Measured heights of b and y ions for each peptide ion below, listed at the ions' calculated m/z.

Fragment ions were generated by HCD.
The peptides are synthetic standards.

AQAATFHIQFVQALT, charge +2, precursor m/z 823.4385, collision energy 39
200.1030 [1.000] [b2], 727.3522 [0.390] [b7], 271.1401 [0.380] [b3], 968.4948 [0.350] [b9], 1115.5632 [0.270] [b10], 840.4363 [0.250] [b8],
1214.6317 [0.170] [b11], 233.1496 [0.110] [y2], 120.0655 [0.070] [y1], 590.2933 [0.070] [b6], 342.1772 [0.060] [b4], 484.7511 [0.060] [b9²⁺],
558.2853 [0.050] [b10²⁺], 443.2249 [0.040] [b5], 1342.6902 [0.030] [b12], 1413.7274 [0.020] [b13], 420.7218 [0.010] [b8²⁺]

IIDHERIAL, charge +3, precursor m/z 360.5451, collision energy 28
369.7165 [1.000] [y6²⁺], 427.2299 [0.810] [y7²⁺], 483.7720 [0.650] [y8²⁺], 601.3668 [0.440] [y5], 738.4257 [0.270] [y6], 474.7667 [0.260] [b8²⁺],
853.4526 [0.220] [y7], 382.7061 [0.200] [b6²⁺], 472.3242 [0.140] [y4], 132.1019 [0.110] [y1], 203.1390 [0.070] [y2], 764.4050 [0.030] [b6],
227.1754 [0.020] [b2], 439.2481 [0.020] [b7²⁺]

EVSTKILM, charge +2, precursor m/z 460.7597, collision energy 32
150.0583 [1.000] [y1], 263.1424 [0.460] [y2], 692.4011 [0.300] [y6], 504.3214 [0.180] [y4], 229.1183 [0.130] [b2], 605.3691 [0.120] [y5],
658.3770 [0.070] [b6], 386.2342 [0.020] [b7²⁺], 545.2930 [0.020] [b5], 771.4611 [0.020] [b7]

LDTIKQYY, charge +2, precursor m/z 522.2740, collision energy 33
182.0812 [1.000] [y1], 229.1183 [0.560] [b2], 601.2980 [0.540] [y4], 699.4036 [0.300] [b6], 815.4298 [0.280] [y6], 330.1660 [0.230] [b3],
930.4567 [0.180] [y7], 862.4669 [0.160] [b7], 714.3821 [0.150] [y5], 345.1445 [0.140] [y2], 473.2031 [0.100] [y3], 571.3450 [0.060] [b5],
443.2500 [0.050] [b4]

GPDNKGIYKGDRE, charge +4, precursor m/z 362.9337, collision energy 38
476.2100 [1.000] [y4], 304.1616 [0.360] [y2], 604.3049 [0.290] [y5], 767.3682 [0.180] [y6], 384.1878 [0.110] [y6²⁺], 155.0815 [0.100] [b2],
302.6561 [0.090] [y5²⁺], 419.1885 [0.090] [y3], 270.1085 [0.080] [b3], 469.2405 [0.070] [y8²⁺], 937.4738 [0.060] [y8], 512.2463 [0.040] [b5],
533.2880 [0.040] [y9²⁺], 880.4523 [0.030] [y7], 148.0604 [0.020] [y1], 440.7298 [0.020] [y7²⁺], 256.6268 [0.010] [b5²⁺], 432.2177 [0.010] [y11³⁺]

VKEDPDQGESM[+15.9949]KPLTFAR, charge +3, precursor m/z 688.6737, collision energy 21
918.9253 [1.000] [y16²⁺], 796.8905 [0.820] [y14²⁺], 472.2402 [0.420] [b4], 228.1707 [0.380] [b2], 704.4090 [0.310] [y6], 854.4040 [0.280] [y15²⁺],
680.8061 [0.240] [b12²⁺], 690.8506 [0.240] [y12²⁺], 684.3199 [0.170] [b6], 533.7893 [0.120] [y9²⁺], 357.2133 [0.110] [b3], 909.9326 [0.070] [b16²⁺],
352.7081 [0.040] [y6²⁺], 626.8214 [0.040] [y11²⁺], 998.4425 [0.040] [b9], 812.3785 [0.030] [b7], 1232.5100 [0.030] [b11], 175.1190 [0.020] [y1],
490.2733 [0.020] [y8²⁺], 616.7586 [0.020] [b11²⁺], 982.9727 [0.020] [y17²⁺], 416.7556 [0.010] [y7²⁺], 494.2722 [0.010] [y4], 1066.5714 [0.010] [y9],
1085.4746 [0.010] [b10]

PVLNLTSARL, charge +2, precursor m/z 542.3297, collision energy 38
887.5309 [1.000] [y8], 660.4039 [0.510] [y6], 197.1284 [0.400] [b2], 986.5993 [0.270] [y9], 132.1019 [0.040] [y1], 424.2554 [0.030] [b4],
547.3198 [0.030] [y5], 446.2722 [0.020] [y4]

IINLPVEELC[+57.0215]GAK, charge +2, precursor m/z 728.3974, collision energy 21
1002.4924 [1.000] [y9], 341.2183 [0.510] [b3], 454.3024 [0.290] [b4], 1229.6195 [0.210] [y11], 227.1754 [0.130] [b2], 501.7499 [0.100] [y9²⁺],
1115.5765 [0.080] [y10], 615.3134 [0.060] [y11²⁺], 558.2919 [0.030] [y10²⁺], 671.8554 [0.030] [y12²⁺], 806.3713 [0.030] [y7], 905.4397 [0.030] [y8],
275.1714 [0.020] [y3], 435.2020 [0.020] [y4], 677.3287 [0.020] [y6], 147.1128 [0.010] [y1], 548.2861 [0.010] [y5]

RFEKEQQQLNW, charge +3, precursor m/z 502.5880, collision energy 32
205.0972 [1.000] [y1], 433.2194 [0.760] [b3], 651.3335 [0.430] [b10²⁺], 537.7700 [0.400] [b8²⁺], 473.7407 [0.300] [b7²⁺], 690.3569 [0.240] [b5],
594.3120 [0.230] [b9²⁺], 304.1768 [0.200] [b2], 561.3143 [0.200] [b4], 818.4155 [0.190] [b6], 319.1401 [0.170] [y2], 409.7114 [0.170] [b6²⁺],
946.4741 [0.120] [b7], 345.6821 [0.090] [b5²⁺], 537.2723 [0.030] [y8²⁺]